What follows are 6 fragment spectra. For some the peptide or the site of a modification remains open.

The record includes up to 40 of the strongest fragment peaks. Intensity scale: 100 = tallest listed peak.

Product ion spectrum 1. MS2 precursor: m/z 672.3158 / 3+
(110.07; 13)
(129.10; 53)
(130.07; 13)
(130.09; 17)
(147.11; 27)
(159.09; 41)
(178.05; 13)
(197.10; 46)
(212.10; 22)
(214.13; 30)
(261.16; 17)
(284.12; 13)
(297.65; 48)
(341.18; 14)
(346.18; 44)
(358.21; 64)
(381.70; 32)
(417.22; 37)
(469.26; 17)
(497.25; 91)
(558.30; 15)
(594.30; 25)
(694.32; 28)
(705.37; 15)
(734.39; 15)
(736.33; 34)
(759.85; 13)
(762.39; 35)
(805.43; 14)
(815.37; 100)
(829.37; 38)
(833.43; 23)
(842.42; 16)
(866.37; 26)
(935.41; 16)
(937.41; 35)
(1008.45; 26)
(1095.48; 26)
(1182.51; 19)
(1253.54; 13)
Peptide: GRPGEPPAASSAAGDAGWPNK, carrying a sodium ion in place of a proton (+21.982 Da) at an undetermined site (probable, 90%)
Taxon: Homo sapiens
Fragment ions: y1-H2O = 129.10, y1-NH3 = 130.09, y1 = 147.11, immonium W = 159.09, b2-NH3 = 197.10, int(PN) = 212.10, b2 = 214.13, y2 = 261.16, int(PGE) = 284.12, b6²⁺ = 297.65, y3-NH3 = 341.18, b7²⁺ = 346.18, y3 = 358.21, b8²⁺ = 381.70, b9²⁺ = 417.22, b5 = 497.25, b6 = 594.30, a8 = 734.39, b17²⁺ = 736.33, y16²⁺ = 759.85, b8 = 762.39, a9 = 805.43, y17-H2O²⁺ = 815.37, b18²⁺ = 829.37, b9 = 833.43, y8 = 866.37, y9 = 937.41, y10 = 1008.45, y11 = 1095.48, y12 = 1182.51, y13 = 1253.54

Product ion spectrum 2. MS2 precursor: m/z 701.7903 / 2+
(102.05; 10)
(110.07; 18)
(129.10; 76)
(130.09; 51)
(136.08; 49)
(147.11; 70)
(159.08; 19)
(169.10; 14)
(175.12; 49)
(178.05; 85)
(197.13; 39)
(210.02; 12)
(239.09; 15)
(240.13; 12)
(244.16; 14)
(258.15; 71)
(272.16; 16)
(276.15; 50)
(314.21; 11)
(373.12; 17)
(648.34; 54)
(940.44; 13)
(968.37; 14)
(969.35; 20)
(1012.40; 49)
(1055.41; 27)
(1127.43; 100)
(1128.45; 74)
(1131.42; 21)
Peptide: TGLYNYYDDEK plus a sodium ion in place of a proton (+21.982 Da), site not determined (probable, 90%)
Taxon: Homo sapiens
Fragment ions: immonium E = 102.05, y1-H2O = 129.10, y1-NH3 = 130.09, immonium Y = 136.08, y1 = 147.11, b2 = 159.08, a3 = 244.16, y2-H2O = 258.15, b3 = 272.16, y2 = 276.15, b8 = 1012.40, b9 = 1127.43, y8 = 1131.42

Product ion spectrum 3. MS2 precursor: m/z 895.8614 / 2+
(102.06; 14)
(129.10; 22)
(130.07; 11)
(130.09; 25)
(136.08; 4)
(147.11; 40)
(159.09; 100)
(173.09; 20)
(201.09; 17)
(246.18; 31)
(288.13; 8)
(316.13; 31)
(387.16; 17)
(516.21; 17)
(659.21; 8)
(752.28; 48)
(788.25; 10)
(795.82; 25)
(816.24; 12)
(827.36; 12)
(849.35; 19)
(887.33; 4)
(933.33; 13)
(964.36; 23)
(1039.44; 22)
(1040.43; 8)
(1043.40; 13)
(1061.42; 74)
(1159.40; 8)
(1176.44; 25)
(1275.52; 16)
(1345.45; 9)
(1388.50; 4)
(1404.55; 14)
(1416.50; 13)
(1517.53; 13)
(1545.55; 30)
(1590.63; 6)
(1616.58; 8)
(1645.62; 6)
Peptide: not identified

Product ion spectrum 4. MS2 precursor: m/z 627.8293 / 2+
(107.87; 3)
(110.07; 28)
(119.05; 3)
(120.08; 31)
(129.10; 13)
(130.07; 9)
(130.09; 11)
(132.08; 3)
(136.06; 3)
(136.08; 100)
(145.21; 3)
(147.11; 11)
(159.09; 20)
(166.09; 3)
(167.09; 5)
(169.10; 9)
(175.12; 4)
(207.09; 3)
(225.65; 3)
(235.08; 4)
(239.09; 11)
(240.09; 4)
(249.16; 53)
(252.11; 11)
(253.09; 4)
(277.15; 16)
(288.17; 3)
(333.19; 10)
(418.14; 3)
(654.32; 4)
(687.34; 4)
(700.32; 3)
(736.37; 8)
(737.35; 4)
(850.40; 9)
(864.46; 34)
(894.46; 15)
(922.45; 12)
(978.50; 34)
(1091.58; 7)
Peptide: YLNPLLGEWK with a sodium ion in place of a proton (+21.982 Da); the site is not settled (probable, 90%)
Taxon: Homo sapiens
Fragment ions: y1-H2O = 129.10, y1-NH3 = 130.09, immonium Y = 136.08, y1 = 147.11, immonium W = 159.09, a2 = 249.16, b2 = 277.15, y2 = 333.19, y5 = 654.32, y7 = 864.46, a8 = 894.46, b8 = 922.45, y8 = 978.50, y9 = 1091.58

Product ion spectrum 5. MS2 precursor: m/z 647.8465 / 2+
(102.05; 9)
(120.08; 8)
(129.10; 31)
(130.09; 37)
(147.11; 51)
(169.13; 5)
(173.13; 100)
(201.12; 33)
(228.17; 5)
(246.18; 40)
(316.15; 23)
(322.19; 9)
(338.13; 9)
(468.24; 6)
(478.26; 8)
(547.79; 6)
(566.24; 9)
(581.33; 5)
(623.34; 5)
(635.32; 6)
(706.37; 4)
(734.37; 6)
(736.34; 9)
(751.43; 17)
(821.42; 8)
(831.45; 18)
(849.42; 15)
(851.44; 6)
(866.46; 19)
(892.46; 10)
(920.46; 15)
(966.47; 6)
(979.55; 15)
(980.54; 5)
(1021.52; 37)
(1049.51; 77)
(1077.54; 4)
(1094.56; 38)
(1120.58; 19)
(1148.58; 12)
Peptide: SLDLDGIIAEVK, carrying a sodium ion in place of a proton (+21.982 Da) at an undetermined site (probable, 90%)
Taxon: Homo sapiens
Fragment ions: immonium E = 102.05, y1-H2O = 129.10, y1-NH3 = 130.09, y1 = 147.11, a2 = 173.13, b2 = 201.12, y2-H2O = 228.17, y2 = 246.18, b3 = 316.15, y10²⁺ = 547.79, b5 = 566.24, b7 = 736.34, y8 = 866.46, b9 = 920.46, y9 = 979.55, a10 = 1021.52, b10 = 1049.51, y10-NH3 = 1077.54, y10 = 1094.56, a11 = 1120.58, b11 = 1148.58

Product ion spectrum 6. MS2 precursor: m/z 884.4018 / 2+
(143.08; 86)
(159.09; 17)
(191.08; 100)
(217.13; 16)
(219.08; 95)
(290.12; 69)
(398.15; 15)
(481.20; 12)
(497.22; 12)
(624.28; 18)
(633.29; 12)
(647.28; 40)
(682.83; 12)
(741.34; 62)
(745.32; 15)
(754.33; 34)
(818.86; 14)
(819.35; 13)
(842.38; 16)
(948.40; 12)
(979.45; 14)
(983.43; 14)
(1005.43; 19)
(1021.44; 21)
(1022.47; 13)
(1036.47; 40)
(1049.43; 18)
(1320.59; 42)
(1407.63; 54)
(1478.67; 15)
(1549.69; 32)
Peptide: SMAASGNLGHTPFVDEL, carrying a sodium ion in place of a proton (+21.982 Da) at an undetermined site (probable, 90%)
Taxon: Homo sapiens
Fragment ions: int(AA) = 143.08, a2 = 191.08, b2 = 219.08, b3 = 290.12, y3 = 398.15, y4 = 497.22, y6 = 741.34, b15-H2O²⁺ = 745.32, b15²⁺ = 754.33, b16²⁺ = 818.86, y7 = 842.38, y8 = 979.45, y9 = 1036.47, y12 = 1320.59, y13 = 1407.63, y14 = 1478.67

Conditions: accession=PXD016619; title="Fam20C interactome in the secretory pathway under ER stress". The sample under study is from Homo sapiens. Sample details: strain: HepG2; material: cells; genotype: FLAG-tagged Fam20C overexpression; extract: anti-FLAG immunoprecipitation, in-gel digest. Peptides were generated by digestion with trypsin. The mass spectrometer used was Q Exactive, with HCD as the fragmentation method.